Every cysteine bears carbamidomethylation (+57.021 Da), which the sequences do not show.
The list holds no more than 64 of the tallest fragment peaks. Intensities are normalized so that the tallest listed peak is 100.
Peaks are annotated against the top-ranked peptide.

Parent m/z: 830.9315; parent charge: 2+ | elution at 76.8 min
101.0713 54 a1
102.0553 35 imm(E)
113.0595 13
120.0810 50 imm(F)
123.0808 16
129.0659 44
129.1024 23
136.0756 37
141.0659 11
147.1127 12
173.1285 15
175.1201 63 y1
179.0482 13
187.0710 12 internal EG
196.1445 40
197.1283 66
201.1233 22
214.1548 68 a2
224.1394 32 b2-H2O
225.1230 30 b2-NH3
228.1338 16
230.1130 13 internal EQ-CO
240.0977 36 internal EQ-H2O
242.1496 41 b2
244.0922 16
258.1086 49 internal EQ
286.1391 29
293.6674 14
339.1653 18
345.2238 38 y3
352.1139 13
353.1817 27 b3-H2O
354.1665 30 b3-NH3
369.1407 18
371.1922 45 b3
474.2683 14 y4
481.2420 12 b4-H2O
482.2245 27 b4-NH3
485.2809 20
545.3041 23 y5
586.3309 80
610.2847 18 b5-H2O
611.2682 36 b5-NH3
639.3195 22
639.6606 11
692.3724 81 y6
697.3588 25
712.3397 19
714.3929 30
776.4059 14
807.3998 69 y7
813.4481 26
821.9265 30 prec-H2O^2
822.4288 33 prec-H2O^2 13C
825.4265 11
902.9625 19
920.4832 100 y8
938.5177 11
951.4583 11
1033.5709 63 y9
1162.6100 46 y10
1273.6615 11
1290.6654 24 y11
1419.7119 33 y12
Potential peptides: {"QLEQEILDFAEGLR": "near certain"}
Mods: none; Molecular formula: C73H117N19O25; Monoisotopic mass: 1659.8468 Da; Intensity explained: 62%; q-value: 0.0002; Measured neutral mass: 1659.848 Da; Order not shown by the fragments: Q1-L2, G12-L13

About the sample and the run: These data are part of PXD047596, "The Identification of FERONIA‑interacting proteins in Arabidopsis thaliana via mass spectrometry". Derived from Arabidopsis thaliana. Proteolytic enzyme: trypsin. The instrument was Q Exactive HF-X, and the fragmentation method was HCD.